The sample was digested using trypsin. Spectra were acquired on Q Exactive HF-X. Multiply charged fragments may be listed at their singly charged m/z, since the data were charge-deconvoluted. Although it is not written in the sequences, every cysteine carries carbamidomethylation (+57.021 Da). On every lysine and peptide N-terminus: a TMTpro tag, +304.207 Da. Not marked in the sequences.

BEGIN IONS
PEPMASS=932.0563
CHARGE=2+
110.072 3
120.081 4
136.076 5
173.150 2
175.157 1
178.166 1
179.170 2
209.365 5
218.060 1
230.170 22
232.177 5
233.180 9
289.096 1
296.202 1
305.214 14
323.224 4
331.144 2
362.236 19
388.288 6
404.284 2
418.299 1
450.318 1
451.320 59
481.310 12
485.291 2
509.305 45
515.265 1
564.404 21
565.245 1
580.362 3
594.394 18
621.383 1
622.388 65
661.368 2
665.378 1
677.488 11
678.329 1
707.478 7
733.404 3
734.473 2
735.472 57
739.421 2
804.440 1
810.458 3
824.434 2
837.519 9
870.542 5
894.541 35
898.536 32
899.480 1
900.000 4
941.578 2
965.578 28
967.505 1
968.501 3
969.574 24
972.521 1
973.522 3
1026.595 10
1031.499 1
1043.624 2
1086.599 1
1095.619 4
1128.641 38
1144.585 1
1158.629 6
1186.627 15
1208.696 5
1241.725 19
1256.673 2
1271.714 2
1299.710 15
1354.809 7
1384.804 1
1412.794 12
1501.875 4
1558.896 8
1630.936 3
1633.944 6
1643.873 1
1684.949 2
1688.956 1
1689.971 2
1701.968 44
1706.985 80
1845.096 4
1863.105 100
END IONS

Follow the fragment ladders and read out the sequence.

The neutral mass calculated from the precursor m/z 932.0563 and charge 2+ is 1862.098 Da.

y series read C-terminus first; origin at water plus a proton (19.018):
y1 451.320: +432.302 = K(+304.21)
y2 564.404: +113.084 = L/I
y3 677.488: +113.084 = L/I
y4 837.519: +160.031 = C(+57.02)
y5 894.541: +57.022 = G
y6 965.578: +71.037 = A
y7 1128.641: +163.063 = Y
y8 1241.725: +113.084 = L/I
y9 1354.809: +113.084 = L/I
y10 1501.875: +147.066 = F
Remaining mass between the last y ion and MH+: 361.23 = G with the terminal +304.21

b ladder (N-terminus first), start = proton (1.007):
b1 362.236: +361.229 = G with the terminal +304.21
b2 509.305: +147.069 = F
b3 622.388: +113.083 = L/I
b4 735.472: +113.084 = L/I
b5 898.536: +163.064 = Y
b6 969.574: +71.038 = A
b7 1026.595: +57.021 = G
b8 1186.627: +160.032 = C(+57.02)
b9 1299.710: +113.083 = L/I
b10 1412.794: +113.084 = L/I
Last b -> MH+ - H2O (whole peptide): 432.30 = K(+304.21)

The assignment is GFIIYAGCLLK, and calculation gives its mass as 1862.099 Da. Telling L from I takes more than these masses.

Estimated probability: 0.99
Annotated peaks:
Imm-F	120.081
Imm-Y	136.076
int GC	218.060
int AGC	289.096
tag ion	305.214
int GCL	331.144
b1	362.236
y1	451.320
a2	481.310
b2	509.305
y2	564.404
a3	594.394
b3	622.388
y3	677.488
a4	707.478
b4	735.472
y4	837.519
a5	870.542
y5	894.541
b5	898.536
a6	941.578
y6	965.578
b6	969.574
b7	1026.595
y7	1128.641
a8	1158.629
b8	1186.627
y8	1241.725
a9	1271.714
b9	1299.710
y9	1354.809
a10	1384.804
b10	1412.794
y10	1501.875
precursor	1863.105